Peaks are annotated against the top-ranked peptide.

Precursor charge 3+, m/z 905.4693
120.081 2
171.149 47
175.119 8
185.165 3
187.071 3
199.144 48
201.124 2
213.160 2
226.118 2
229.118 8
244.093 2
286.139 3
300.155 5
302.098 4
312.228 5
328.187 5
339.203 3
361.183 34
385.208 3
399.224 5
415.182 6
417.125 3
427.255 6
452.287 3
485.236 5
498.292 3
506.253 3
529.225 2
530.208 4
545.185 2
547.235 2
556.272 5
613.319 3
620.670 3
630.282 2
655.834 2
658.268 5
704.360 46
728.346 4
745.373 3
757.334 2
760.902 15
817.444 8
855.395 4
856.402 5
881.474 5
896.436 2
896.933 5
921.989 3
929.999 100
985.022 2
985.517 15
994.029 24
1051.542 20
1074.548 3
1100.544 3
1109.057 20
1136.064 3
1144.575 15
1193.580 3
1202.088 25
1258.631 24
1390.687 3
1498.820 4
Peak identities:
y1: 175.12
y3: 361.18
y6: 630.28
y8: 855.40
y9^2: 506.25
y11^2: 655.83
y12^2: 704.36
y13^2: 760.90
y14^2: 817.44
y15^2: 881.47
y16^2: 930.00
y17^2: 994.03
y18^2: 1051.54
y19^2: 1109.06
y20^2: 1144.58
y21^2: 1202.09
y22^2: 1258.63
b2: 199.14
b3: 312.23
b4: 427.26
b5: 498.29
b6: 613.32
b7: 728.35
b8: 856.40
y12-NH3: 1390.69
y17-H2O^2: 985.02
y17-NH3^2: 985.52
y19-NH3^2: 1100.54
y20-NH3^2: 1136.06
y21-NH3^2: 1193.58
b16-NH3^2: 921.99
a2: 171.15
internal VL-CO: 185.17
internal DA: 187.07
internal LD-CO: 201.12
internal VL: 213.16
internal QP: 226.12
internal LD: 229.12
internal DQ: 244.09
internal LDA: 300.16
internal DAD: 302.10
internal VLD: 328.19
internal PQL: 339.20
internal VLDA: 399.22
internal LDAD: 415.18
internal DADD: 417.13
internal PQLL: 452.29
Possible peptides:
1. VVLDADDQPQLLPWIRPQPGDGER (prob. 99%)
Mods: none; Monoisotopic mass: 2713.3824 Da; Bonds covered: 17 of 23; Species: Homo sapiens; Measured neutral mass: 2713.386 Da

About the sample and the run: This one is from Homo sapiens. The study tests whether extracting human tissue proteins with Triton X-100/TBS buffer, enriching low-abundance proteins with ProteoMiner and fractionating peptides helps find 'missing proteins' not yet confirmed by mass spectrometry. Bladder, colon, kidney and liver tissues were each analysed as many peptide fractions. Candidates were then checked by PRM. Recorded for this sample: material: kidney tissue; method: LC-MS/MS, Q Exactive HF. Ions fragmented via HCD.